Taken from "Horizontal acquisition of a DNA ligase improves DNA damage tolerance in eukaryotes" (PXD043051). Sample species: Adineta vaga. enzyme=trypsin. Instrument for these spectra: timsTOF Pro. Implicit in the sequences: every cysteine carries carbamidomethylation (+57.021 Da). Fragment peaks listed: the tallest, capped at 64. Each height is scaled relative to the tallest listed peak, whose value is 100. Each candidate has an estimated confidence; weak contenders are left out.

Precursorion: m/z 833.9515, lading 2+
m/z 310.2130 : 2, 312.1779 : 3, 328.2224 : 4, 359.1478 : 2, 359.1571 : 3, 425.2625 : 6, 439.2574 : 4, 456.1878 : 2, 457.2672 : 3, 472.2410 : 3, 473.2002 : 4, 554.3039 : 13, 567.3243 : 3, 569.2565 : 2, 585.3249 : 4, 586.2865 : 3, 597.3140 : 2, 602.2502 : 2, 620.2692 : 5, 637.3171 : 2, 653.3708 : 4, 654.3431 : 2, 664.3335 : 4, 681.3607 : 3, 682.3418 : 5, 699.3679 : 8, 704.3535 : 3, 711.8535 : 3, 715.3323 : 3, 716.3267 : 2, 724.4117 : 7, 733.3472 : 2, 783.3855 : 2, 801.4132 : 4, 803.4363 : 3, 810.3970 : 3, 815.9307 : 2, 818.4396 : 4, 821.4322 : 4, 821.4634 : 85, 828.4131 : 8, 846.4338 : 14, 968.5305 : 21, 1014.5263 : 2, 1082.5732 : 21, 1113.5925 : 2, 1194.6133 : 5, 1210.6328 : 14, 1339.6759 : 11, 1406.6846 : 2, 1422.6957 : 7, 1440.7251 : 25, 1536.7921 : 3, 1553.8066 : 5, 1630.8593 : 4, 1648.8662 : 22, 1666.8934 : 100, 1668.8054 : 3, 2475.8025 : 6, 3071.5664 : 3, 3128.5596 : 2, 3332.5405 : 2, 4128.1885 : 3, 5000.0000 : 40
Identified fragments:
| m/z | ion |
|---|---|
| 312.1779 | y2 |
| 425.2625 | y3 |
| 554.3039 | y4 |
| 653.3708 | y5 |
| 724.4117 | y6 |
| 821.4634 | y7 |
| 968.5305 | y8 |
| 1082.5732 | y9 |
| 1210.6328 | y10 |
| 1339.6759 | y11 |
| 1440.7251 | y12 |
| 1553.8066 | y13 |
| 328.2224 | b3 |
| 457.2672 | b4 |
| 585.3249 | b5 |
| 699.3679 | b6 |
| 846.4338 | b7 |
| 1014.5263 | b9 |
| 1113.5925 | b10 |
| 711.8535 | y12-H2O²⁺ |
| 1536.7921 | y13-NH3 |
| 310.2130 | b3-H2O |
| 439.2574 | b4-H2O |
| 681.3607 | b6-H2O |
| 682.3418 | b6-NH3 |
| 818.4396 | a7 |
| 1666.8934 | precursor |
| 359.1571 | internal TEQ |
| 472.2410 | internal LTEQ |
| 473.2002 | internal TEQN |
Putative peptide: LLTEQNFPAVEIHR
Estimated probability: 99%
Mods: none
Formula: C75H119N21O22
Theoretical neutral mass: 1665.8839 Da
Precursor error: +2.8 ppm
Backbone bonds with an ion: 12 of 13
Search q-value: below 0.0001
Order taken from the database: H13-R14